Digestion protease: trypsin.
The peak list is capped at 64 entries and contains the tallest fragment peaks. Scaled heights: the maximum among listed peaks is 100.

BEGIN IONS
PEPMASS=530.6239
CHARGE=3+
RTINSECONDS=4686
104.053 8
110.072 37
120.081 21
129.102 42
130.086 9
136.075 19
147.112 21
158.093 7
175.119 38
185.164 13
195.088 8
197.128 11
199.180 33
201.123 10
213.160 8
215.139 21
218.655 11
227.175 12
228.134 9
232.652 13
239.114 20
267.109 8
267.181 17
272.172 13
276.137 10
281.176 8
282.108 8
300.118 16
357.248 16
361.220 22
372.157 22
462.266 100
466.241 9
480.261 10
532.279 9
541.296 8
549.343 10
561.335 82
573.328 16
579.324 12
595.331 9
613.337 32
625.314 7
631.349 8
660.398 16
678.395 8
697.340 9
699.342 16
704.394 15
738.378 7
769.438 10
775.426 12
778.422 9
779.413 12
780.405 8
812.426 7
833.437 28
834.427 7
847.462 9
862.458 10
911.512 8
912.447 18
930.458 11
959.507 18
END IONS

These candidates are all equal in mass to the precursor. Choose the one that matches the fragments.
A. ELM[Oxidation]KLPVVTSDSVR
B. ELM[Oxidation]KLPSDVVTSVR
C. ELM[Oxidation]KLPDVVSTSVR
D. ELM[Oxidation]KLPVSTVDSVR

B (ELM[Oxidation]KLPSDVVTSVR). The b and y ions that match come to 6 for A, 12 for B, 7 for C and 6 for D.

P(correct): 0.99
Fragment assignments:
462.266  y4
561.335  y5
175.119  y1
613.337  b5-H2O
372.157  b3-H2O
361.220  y3
215.139  a2
912.447  b8-H2O
959.507  y9
660.398  y6
300.118  internal PSD
775.426  y7
930.458  b8
480.261  y9^2
201.123  internal VT
862.458  y8
276.137  internal M[Oxidation]K
631.349  b5
282.108  internal PSD-H2O
281.176  y5^2
104.053  Imm-M
158.093  y1-NH3